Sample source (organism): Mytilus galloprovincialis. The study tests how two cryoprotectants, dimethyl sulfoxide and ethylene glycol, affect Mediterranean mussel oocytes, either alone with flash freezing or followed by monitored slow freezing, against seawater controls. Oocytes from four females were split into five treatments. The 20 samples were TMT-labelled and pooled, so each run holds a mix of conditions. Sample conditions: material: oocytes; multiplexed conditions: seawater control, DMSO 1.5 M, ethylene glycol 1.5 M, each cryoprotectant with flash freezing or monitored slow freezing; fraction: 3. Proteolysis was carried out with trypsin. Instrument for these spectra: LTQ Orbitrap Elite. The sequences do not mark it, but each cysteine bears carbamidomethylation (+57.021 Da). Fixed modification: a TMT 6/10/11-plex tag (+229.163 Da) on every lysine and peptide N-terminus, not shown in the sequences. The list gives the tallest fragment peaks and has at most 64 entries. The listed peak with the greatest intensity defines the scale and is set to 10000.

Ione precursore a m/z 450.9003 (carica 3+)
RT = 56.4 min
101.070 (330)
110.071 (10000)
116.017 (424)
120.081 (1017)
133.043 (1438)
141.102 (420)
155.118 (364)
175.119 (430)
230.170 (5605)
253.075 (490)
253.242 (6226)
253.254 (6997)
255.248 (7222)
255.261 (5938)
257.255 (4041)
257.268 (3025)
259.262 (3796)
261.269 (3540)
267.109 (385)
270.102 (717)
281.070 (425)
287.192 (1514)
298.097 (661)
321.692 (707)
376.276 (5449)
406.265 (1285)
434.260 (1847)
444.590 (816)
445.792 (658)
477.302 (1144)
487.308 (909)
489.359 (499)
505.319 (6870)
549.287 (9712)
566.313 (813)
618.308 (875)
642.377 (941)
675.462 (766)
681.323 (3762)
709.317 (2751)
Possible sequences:
1. GFDCHEK, probability 99%
Mods: only the fixed ones
Calculated mass: 1349.6804 Da
Mass error: -1.0 ppm
Cleavages seen: 6 of 6
Protein: inositol-polyphosphate 5-phosphatase (MGAL_10B018931, A0A8B6CRK3)
Precursor neutral mass: 1349.679 Da
Annotation: Imm-H 110.071; b3 549.287; y2 505.319; tag ion 230.170; y1 376.276; a4 681.323; b4 709.317; b2 434.260; b1 287.192; Imm-C(cam) 133.043; a2 406.265; Imm-F 120.081; y3 642.377; y2-H2O 487.308; int CH-CO 270.102; y3^2 321.692; int CH 298.097; int HE 267.109